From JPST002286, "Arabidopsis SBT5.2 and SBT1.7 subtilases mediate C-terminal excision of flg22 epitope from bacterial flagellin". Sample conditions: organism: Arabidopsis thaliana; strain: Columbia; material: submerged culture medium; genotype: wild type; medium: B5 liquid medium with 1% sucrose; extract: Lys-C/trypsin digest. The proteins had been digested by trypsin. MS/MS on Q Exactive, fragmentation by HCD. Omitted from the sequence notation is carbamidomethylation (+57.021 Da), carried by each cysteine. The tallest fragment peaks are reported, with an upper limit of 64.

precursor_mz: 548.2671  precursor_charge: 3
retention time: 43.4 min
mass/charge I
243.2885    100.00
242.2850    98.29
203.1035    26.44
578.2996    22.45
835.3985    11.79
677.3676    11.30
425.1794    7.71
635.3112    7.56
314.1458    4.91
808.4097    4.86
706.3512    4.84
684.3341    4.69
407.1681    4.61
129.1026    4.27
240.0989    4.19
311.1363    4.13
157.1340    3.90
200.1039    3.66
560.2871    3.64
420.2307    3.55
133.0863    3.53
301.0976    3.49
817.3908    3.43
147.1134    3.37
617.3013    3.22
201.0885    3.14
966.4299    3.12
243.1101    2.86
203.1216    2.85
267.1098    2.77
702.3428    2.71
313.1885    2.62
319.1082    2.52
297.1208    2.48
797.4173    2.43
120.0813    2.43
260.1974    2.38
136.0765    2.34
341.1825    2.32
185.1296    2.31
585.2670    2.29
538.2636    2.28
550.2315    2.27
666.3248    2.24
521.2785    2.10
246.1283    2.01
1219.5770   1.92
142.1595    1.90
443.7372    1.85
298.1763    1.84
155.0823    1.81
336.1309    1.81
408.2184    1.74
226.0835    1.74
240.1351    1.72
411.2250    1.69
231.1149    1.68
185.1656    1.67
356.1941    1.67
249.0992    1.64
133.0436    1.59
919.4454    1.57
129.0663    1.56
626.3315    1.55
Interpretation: EHSAPLAEMVGTCLK
Est. probability: 0.99
Alternatives: none in contention
PTMs: only the fixed ones
Formula: C69H115N19O23S2
Calculated monoisotopic mass: 1641.7855 Da
Precursor mass error: -3.6 ppm
Intensity explained: 28%
Bonds covered: 11 of 14
Order not shown by the fragments: E1-H2, S3-A4, P5-L6
Fragment matches:
147.1134 y1
260.1974 y2
420.2307 y3
521.2785 y4
578.2996 y5
677.3676 y6
808.4097 y7
267.1098 b2
425.1794 b4
635.3112 b6
706.3512 b7
835.3985 b8
966.4299 b9
129.1026 y1-H2O
560.2871 y5-H2O
919.4454 y8-H2O
249.0992 b2-H2O
336.1309 b3-H2O
407.1681 b4-H2O
617.3013 b6-H2O
817.3908 b8-H2O
301.0976 internal GTC-H2O
319.1082 internal GTC
411.2250 internal PLAE
133.0436 immonium C(cam)